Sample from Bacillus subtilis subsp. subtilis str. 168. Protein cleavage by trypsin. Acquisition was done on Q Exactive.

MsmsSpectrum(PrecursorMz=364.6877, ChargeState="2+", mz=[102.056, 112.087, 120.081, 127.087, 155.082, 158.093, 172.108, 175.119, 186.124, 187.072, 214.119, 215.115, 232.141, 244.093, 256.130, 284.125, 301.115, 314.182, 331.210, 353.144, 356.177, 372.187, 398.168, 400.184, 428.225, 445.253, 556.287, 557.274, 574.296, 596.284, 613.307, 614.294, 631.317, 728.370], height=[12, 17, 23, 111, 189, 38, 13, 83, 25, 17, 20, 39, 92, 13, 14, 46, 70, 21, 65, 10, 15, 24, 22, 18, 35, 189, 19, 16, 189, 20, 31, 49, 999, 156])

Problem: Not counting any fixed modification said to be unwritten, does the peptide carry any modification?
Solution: No, there is none to report.

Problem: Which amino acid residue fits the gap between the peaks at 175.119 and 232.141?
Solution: The interval measures 57.022 and matches glycine (G), residue mass 57.021.

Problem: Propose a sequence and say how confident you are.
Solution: PGENVGR
Conf.: 99%

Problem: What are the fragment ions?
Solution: 175.12: y1, 232.14: y2, 331.21: y3, 445.25: y4, 574.30: y5, 631.32: y6, 155.08: b2, 284.13: b3, 398.17: b4, 158.09: y1-NH3, 215.12: y2-NH3, 314.18: y3-NH3, 428.23: y4-NH3, 556.29: y5-H2O, 557.27: y5-NH3, 613.31: y6-H2O, 614.29: y6-NH3, 127.09: a2, 256.13: a3, 356.18: prec-NH3 2+, 728.37: prec, 186.12: internal NV-CO, 187.07: internal GE, 214.12: internal NV, 244.09: internal EN, 301.12: internal GEN, 400.18: internal GENV, 102.06: imm(E), 112.09: imm(R-NH3)

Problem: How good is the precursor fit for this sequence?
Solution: The computed m/z is 364.6879; the error is therefore -0.6 ppm.

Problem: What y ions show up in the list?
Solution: y1, y2, y3, y4, y5 and y6.